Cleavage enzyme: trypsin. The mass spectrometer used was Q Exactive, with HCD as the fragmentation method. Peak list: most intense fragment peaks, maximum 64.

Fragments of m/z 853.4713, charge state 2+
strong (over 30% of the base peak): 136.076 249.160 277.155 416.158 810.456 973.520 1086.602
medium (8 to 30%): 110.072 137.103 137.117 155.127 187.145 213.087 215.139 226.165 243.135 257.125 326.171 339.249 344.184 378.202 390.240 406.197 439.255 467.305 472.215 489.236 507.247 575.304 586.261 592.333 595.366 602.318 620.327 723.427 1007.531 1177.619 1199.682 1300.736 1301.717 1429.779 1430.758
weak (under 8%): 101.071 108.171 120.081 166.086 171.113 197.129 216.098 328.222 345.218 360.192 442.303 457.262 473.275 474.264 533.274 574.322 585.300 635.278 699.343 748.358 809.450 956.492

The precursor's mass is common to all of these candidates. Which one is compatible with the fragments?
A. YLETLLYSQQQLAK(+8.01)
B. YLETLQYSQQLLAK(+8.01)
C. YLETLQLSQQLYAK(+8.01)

Option: A; peptide: YLETLLYSQQQLAK(+8.01).

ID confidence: 0.99
Matched peaks: 155.127 = y1; 226.165 = y2; 339.249 = y3; 467.305 = y4; 595.366 = y5; 723.427 = y6; 810.456 = y7; 973.520 = y8; 1086.602 = y9; 1199.682 = y10; 1300.736 = y11; 1429.779 = y12; 277.155 = b2; 406.197 = b3; 507.247 = b4; 620.327 = b5; 137.117 = y1-18; 956.492 = y8-17; 489.236 = b4-18; 602.318 = b5-18; 249.160 = a2; 378.202 = a3; 592.333 = a5; 187.145 = internal TL-28; 197.129 = internal TL-18; 215.139 = internal TL; 216.098 = internal SQ; 243.135 = internal LE; 257.125 = internal QQ; 326.171 = internal LET-18; 328.222 = internal TLL; 344.184 = internal LET; 390.240 = internal LLY; 472.215 = internal SQQQ; 101.071 = imm(Q); 136.076 = imm(Y)